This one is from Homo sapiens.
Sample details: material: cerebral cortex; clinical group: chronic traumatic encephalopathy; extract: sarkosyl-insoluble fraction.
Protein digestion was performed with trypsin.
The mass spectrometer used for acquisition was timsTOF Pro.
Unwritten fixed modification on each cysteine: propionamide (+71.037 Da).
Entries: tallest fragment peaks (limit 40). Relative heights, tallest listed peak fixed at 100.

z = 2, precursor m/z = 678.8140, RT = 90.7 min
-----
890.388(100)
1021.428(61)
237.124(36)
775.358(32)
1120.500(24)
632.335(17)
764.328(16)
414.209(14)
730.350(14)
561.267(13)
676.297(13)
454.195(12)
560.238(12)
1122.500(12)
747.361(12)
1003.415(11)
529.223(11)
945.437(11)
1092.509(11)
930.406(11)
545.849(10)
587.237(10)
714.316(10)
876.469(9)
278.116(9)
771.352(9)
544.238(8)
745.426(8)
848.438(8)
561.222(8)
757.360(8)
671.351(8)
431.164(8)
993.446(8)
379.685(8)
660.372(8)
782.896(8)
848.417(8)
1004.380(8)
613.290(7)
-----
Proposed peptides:
1. FGVEQDVDMVFA 99%
Modifications: none
Elemental formula: C61H89N13O20S
Calculated mass: 1355.6068 Da
Cleavages seen: 6 of 11
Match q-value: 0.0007
Source protein: Pyruvate kinase PKM (PKM, P14618)
Position in protein: 231-242
Taxon: Homo sapiens
What each peak is: y2 = 237.124, b5 = 561.267, b6 = 676.297, b7 = 775.358, b8 = 890.388, b9 = 1021.428, b10 = 1120.500, b5-17 = 544.238, b7-18 = 757.360, b9-18 = 1003.415, a10 = 1092.509